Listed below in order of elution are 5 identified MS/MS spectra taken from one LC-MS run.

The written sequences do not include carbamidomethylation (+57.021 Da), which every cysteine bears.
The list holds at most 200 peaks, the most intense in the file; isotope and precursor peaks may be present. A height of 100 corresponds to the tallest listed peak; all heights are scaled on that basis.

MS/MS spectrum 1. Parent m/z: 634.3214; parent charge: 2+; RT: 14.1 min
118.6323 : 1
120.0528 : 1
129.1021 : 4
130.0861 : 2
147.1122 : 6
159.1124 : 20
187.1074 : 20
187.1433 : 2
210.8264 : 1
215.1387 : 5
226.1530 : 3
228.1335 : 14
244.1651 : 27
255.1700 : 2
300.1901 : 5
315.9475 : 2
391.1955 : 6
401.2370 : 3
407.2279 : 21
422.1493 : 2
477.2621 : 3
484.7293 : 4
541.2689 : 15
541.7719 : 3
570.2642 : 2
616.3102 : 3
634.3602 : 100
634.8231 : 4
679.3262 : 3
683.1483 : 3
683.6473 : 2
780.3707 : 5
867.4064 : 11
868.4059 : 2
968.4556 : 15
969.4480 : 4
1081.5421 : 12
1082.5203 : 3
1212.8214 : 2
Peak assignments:
  147.1122 y_1
  477.2621 y_4
  679.3262 y_6
  780.3707 y_7
  867.4064 y_8
  968.4556 y_9
  484.7293 y_9²⁺
  1081.5421 y_10
  541.2689 y_10²⁺
  187.1074 b_2
  300.1901 b_3
  401.2370 b_4
  129.1021 y_1-H2O
  130.0861 y_1-NH3
  159.1124 a_2
  187.1433 internal LT-CO
  215.1387 internal LT
  541.7719 y_10²⁺ M+1
  868.4059 y_8 M+1
Assignment: SVLTSTSDKSDK
Confidence: 99%
PTMs: none
Error: -1.6 ppm

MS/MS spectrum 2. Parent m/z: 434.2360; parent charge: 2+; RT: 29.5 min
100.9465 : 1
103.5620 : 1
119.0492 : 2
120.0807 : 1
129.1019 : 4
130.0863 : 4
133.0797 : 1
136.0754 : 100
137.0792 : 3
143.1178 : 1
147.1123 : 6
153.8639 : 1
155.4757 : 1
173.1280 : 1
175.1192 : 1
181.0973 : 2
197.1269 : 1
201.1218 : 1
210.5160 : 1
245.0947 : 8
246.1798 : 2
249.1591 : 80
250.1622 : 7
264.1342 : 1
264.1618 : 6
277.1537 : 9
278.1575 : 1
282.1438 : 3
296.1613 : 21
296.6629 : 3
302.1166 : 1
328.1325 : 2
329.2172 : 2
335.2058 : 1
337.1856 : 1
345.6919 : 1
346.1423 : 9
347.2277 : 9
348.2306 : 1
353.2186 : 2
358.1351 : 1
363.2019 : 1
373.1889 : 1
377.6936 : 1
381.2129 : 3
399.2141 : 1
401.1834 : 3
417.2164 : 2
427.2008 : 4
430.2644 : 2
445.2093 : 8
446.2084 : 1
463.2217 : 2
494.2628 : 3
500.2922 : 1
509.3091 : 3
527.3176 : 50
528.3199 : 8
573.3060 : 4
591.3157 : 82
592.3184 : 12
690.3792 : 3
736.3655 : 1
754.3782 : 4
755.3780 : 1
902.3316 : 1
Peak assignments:
  147.1123 y_1
  246.1798 y_2
  347.2277 y_3
  494.2628 y_4
  591.3157 y_5
  296.1613 y_5²⁺
  754.3782 y_6
  377.6936 y_6²⁺
  277.1537 b_2
  129.1019 y_1-H2O
  130.0863 y_1-NH3
  329.2172 y_3-H2O
  430.2644 y_4-CH4SO
  527.3176 y_5-CH4SO
  573.3060 y_5-H2O
  264.1618 y_5-CH4SO²⁺
  690.3792 y_6-CH4SO
  736.3655 y_6-H2O
  345.6919 y_6-CH4SO²⁺
  249.1591 a_2
  173.1280 internal TV-CO
  201.1218 internal TV
  245.0947 internal PM[Oxidation]
  328.1325 internal PM[Oxidation]T-H2O
  346.1423 internal PM[Oxidation]T
  445.2093 internal PM[Oxidation]TV
  136.0754 Imm-Y
  137.0792 Imm-Y M+1
  250.1622 a_2 M+1
  278.1575 b_2 M+1
  296.6629 y_5²⁺ M+1
  348.2306 y_3 M+1
  446.2084 internal PM[Oxidation]TV M+1
  528.3199 y_5-CH4SO M+1
  592.3184 y_5 M+1
  755.3780 y_6 M+1
Assignment: LYPM[Oxidation]TVK
Confidence: 99%
PTMs: oxidation on M4
Error: +0.3 ppm

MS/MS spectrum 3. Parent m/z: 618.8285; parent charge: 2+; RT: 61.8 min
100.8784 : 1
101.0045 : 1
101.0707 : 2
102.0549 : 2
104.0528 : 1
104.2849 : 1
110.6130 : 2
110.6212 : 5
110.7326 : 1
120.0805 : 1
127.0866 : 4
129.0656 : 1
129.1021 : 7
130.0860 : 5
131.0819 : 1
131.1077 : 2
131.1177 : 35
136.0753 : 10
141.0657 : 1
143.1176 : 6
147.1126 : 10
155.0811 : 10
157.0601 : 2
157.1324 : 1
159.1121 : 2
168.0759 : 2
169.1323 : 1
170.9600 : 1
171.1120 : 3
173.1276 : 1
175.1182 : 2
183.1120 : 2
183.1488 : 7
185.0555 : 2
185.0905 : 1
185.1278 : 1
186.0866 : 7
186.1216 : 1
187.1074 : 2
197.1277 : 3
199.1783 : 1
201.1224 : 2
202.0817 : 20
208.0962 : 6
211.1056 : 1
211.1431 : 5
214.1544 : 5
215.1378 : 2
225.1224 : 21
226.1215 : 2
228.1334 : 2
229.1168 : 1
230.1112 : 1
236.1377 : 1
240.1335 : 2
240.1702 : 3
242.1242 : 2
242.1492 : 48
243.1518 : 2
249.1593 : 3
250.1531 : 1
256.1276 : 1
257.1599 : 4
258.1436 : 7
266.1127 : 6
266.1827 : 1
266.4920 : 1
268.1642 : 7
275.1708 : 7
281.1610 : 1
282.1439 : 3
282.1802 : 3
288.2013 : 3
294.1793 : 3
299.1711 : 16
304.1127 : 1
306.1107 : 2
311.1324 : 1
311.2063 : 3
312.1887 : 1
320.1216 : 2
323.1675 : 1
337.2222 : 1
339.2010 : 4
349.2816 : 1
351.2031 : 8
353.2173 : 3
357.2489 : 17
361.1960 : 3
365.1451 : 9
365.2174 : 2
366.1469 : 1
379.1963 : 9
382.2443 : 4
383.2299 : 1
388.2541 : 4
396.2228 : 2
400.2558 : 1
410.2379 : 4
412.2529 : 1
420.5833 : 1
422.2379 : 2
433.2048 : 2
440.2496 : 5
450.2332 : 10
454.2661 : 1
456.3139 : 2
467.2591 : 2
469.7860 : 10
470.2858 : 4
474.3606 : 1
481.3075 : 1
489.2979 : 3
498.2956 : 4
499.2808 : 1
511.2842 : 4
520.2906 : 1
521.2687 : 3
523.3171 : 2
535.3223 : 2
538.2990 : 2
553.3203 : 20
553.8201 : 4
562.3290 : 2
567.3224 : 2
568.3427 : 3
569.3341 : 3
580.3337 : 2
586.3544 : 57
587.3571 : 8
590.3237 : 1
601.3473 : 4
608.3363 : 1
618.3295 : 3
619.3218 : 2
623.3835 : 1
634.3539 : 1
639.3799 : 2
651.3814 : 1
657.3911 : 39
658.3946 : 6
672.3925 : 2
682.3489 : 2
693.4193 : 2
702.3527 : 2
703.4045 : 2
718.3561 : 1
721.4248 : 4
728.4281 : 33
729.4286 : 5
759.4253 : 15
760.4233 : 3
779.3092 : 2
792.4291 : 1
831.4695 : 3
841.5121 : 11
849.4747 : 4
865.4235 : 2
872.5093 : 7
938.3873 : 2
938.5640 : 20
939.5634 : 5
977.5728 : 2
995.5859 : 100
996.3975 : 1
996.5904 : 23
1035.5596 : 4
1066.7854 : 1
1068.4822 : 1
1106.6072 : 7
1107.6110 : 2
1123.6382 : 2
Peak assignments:
  147.1126 y_1
  357.2489 y_3
  456.3139 y_4
  672.3925 y_6
  759.4253 y_7
  872.5093 y_8
  202.0817 b_2
  365.1451 b_3
  129.1021 y_1-H2O
  130.0860 y_1-NH3
  185.0555 b_2-NH3
  102.0549 Imm-E
  136.0753 Imm-Y
  366.1469 b_3 M+1
  760.4233 y_7 M+1
Assignment: SNYISSEVPLK
Confidence: 90%
PTMs: none
Error: +2.2 ppm

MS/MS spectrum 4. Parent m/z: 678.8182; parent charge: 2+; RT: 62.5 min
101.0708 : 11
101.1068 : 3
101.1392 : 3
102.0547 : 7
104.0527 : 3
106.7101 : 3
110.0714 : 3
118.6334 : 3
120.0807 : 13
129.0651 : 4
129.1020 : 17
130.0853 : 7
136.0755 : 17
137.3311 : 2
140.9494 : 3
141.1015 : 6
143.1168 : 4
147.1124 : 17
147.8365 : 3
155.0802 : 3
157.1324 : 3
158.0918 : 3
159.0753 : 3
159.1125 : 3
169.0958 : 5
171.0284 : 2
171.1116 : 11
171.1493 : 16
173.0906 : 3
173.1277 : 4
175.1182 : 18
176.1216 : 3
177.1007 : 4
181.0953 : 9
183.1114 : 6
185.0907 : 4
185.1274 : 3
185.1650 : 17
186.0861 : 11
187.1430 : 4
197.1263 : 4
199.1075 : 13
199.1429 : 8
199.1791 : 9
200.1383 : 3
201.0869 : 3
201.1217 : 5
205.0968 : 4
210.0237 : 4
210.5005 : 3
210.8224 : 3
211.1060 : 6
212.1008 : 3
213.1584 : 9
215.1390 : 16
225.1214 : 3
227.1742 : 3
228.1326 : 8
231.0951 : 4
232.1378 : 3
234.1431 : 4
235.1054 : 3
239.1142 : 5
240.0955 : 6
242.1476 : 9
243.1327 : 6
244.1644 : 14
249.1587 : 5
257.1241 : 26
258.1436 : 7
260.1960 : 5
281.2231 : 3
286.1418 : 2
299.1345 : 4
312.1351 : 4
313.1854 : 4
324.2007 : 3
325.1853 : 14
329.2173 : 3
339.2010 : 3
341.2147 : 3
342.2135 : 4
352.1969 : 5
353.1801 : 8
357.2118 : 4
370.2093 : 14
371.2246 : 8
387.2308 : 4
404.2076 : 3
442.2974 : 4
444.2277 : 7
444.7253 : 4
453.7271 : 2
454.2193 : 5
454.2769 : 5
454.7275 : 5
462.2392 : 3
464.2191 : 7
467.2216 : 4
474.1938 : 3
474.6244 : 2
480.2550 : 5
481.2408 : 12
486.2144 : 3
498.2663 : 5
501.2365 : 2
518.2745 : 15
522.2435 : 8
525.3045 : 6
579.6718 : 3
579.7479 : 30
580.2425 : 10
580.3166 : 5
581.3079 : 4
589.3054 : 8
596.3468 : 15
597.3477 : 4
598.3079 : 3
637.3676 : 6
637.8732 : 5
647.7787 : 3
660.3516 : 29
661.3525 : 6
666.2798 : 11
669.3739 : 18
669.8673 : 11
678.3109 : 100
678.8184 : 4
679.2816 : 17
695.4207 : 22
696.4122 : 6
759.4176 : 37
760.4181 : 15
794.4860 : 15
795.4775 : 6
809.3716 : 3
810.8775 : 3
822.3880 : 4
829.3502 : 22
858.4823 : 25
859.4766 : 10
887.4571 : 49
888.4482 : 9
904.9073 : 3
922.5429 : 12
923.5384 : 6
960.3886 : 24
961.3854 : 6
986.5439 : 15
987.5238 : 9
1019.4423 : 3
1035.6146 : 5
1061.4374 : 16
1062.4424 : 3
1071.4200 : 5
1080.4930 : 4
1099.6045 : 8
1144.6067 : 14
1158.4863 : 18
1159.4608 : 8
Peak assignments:
  175.1182 y_1
  232.1378 y_2
  666.2798 y_6
  829.3502 y_7
  960.3886 y_8
  1061.4374 y_9
  1158.4863 y_10
  579.7479 y_10²⁺
  199.1429 b_2
  158.0918 y_1-NH3
  171.1493 a_2
  678.8184 precursor²⁺
  104.0527 Imm-M
  136.0755 Imm-Y
  176.1216 y_1 M+1
  961.3854 y_8 M+1
  1062.4424 y_9 M+1
Assignment: VVPTMYSDMTGR
Confidence: 99%
PTMs: none
Error: +0.4 ppm
Likely interfering peptide: QGALQVVAAPM[Oxidation]VR, 2+, precursor 678.38. Ions: b_2 186.0861, b_3 257.1241, b_4 370.2093, b_5 498.2663, y_4 518.2745, y_6 660.3516, y_7 759.4176, y_8 858.4823, y_9 986.5439

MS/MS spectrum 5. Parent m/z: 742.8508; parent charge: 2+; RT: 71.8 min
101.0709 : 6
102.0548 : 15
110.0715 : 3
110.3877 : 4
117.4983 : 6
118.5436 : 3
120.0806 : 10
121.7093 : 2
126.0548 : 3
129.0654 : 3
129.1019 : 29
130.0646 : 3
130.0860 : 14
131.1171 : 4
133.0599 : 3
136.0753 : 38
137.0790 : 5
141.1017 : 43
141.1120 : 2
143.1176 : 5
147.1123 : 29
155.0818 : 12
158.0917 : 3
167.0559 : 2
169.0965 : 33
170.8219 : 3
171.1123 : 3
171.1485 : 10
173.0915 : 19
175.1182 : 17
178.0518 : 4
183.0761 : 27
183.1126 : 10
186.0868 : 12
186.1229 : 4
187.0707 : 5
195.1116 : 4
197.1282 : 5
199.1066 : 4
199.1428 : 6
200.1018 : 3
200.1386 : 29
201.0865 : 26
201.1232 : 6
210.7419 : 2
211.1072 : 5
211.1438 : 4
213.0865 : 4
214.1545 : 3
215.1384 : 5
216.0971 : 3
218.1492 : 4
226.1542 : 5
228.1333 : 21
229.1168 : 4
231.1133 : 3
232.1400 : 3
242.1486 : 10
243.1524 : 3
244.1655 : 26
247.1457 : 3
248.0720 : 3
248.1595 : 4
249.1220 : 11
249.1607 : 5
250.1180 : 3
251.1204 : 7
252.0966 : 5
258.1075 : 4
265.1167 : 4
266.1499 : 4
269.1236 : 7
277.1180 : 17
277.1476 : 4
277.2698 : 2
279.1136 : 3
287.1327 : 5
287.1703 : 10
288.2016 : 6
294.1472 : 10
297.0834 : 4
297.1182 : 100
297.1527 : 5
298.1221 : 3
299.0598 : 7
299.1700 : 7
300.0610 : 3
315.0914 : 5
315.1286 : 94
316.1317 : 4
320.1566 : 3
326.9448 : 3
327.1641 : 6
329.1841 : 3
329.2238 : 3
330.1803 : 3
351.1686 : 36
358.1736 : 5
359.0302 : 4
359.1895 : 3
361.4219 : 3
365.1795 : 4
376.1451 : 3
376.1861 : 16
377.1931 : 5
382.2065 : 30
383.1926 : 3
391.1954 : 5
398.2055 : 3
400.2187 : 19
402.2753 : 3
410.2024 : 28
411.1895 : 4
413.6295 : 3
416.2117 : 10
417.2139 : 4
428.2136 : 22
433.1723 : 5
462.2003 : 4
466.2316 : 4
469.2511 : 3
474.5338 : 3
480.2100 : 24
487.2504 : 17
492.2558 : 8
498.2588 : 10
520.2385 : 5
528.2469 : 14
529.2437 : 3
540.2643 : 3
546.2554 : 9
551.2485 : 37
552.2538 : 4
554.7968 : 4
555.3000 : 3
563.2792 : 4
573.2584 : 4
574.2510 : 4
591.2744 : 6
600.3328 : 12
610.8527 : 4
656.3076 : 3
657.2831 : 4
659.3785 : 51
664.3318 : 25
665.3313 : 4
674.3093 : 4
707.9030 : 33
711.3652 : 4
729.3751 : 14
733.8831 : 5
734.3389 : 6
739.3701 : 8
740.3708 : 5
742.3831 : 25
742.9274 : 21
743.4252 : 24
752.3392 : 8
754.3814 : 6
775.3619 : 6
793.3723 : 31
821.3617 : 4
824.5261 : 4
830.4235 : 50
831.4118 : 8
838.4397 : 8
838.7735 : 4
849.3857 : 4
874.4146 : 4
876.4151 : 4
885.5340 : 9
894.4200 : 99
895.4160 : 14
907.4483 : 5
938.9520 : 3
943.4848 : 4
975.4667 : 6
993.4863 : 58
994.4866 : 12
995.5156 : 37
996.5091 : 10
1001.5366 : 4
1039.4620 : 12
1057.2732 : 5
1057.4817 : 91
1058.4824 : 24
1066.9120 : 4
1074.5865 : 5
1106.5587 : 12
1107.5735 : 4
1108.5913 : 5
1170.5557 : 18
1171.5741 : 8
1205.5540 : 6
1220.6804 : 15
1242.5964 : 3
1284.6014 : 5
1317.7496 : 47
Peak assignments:
  147.1123 y_1
  294.1472 y_2
  351.1686 y_3
  480.2100 y_4
  551.2485 y_5
  664.3318 y_6
  793.3723 y_7
  894.4200 y_8
  1057.4817 y_9
  529.2437 y_9²⁺
  1170.5557 y_10
  1284.6014 y_11
  201.0865 b_2
  315.1286 b_3
  428.2136 b_4
  591.2744 b_5
  821.3617 b_7
  129.1019 y_1-H2O
  130.0860 y_1-NH3
  277.1180 y_2-NH3
  287.1703 y_3-CH4SO
  416.2117 y_4-CH4SO
  462.2003 y_4-H2O
  487.2504 y_5-CH4SO
  600.3328 y_6-CH4SO
  729.3751 y_7-CH4SO
  775.3619 y_7-H2O
  830.4235 y_8-CH4SO
  876.4151 y_8-H2O
  993.4863 y_9-CH4SO
  520.2385 y_9-H2O²⁺
  183.0761 b_2-H2O
  297.1182 b_3-H2O
  410.2024 b_4-H2O
  411.1895 b_4-NH3
  573.2584 b_5-H2O
  574.2510 b_5-NH3
  674.3093 b_6-H2O
  102.0548 a_1
  173.0915 a_2
  287.1327 a_3
  400.2187 a_4
  563.2792 a_5
  734.3389 precursor-NH3²⁺
  158.0917 internal AN-CO
  186.0868 internal AN
  187.0707 internal EG
  200.1386 internal NL-CO
  228.1333 internal NL
  258.1075 internal AEG
  265.1167 internal YT
  299.1700 internal ANL
  391.1954 internal NLY
  136.0753 Imm-Y
  137.0790 Imm-Y M+1
  298.1221 b_3-H2O M+1
  316.1317 b_3 M+1
  417.2139 y_4-CH4SO M+1
  552.2538 y_5 M+1
  665.3313 y_6 M+1
  895.4160 y_8 M+1
  994.4866 y_9-CH4SO M+1
  1058.4824 y_9 M+1
Assignment: EANLYTEIAEGM[Oxidation]K
Confidence: 99%
PTMs: oxidation on M12
Error: +0.4 ppm

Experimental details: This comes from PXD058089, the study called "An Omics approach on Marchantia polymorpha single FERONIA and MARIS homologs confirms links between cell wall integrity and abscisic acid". The sample derives from Marchantia polymorpha. Sample conditions: run type: fraction series; material: thallus with rhizoids; pooled conditions: Tak-1, Tak-2, Mpfer-1, Mpmri-1; extract: strong cation exchange fractionation; fraction: SCX fraction 5. Protein cleavage by trypsin. For these measurements the instrument was Q Exactive Plus and fragmentation was done by HCD.